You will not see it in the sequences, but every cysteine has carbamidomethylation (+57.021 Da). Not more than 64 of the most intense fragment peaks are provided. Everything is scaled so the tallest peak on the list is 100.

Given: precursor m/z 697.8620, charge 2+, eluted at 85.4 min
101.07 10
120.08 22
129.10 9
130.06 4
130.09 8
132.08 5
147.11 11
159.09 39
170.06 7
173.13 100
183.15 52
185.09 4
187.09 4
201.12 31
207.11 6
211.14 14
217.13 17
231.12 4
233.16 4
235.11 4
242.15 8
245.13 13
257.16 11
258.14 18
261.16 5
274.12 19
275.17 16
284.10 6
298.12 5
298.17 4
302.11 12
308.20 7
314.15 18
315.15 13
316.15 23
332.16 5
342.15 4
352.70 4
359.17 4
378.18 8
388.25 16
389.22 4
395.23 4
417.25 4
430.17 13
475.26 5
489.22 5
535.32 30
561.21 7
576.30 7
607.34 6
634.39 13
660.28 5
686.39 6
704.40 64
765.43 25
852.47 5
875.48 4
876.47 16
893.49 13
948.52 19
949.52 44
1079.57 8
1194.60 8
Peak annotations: 147.11 is y1 | 275.17 is y2 | 388.25 is y3 | 535.32 is y4 | 634.39 is y5 | 765.43 is y6 | 893.49 is y7 | 1079.57 is y8 | 1194.60 is y9 | 201.12 is b2 | 316.15 is b3 | 129.10 is y1-H2O | 130.09 is y1-NH3 | 257.16 is y2-H2O | 258.14 is y2-NH3 | 876.47 is y7-NH3 | 173.13 is a2 | 231.12 is int. MV | 233.16 is int. FL-CO | 242.15 is int. LQ | 261.16 is int. FL | 274.12 is int. DW-CO | 302.11 is int. DW | 315.15 is int. WQ | 359.17 is int. QMV | 378.18 is int. MVF | 389.22 is int. FLQ | 430.17 is int. DWQ | 561.21 is int. DWQM | 101.07 is Q immonium | 120.08 is F immonium | 159.09 is W immonium
Best candidate: SLDWQMVFLQK
Posterior probability: 0.99
Modified residues: none
Theoretical neutral mass: 1393.7064 Da
Error: +2.2 ppm
Intensity explained: 60%
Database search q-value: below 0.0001
Source protein: Beta-adrenergic receptor kinase 1 (GRK2, P25098)
Protein positions: 455-465
Organism: Homo sapiens
Neutral mass: 1393.709 Da
Looks chimeric with: FSPIPFPPLSYK [z=2] - 235.11 is b2 | 332.16 is b3 | 607.34 is y5 | 704.40 is y6 | 948.52 is y8

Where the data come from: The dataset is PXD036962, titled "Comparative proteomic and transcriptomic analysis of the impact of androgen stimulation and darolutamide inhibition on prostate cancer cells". The biological material was derived from Homo sapiens. Sample conditions: strain: VCaP; material: prostate cancer cell line. Proteins were digested with trypsin. Instrument and fragmentation method: Q Exactive Plus, HCD.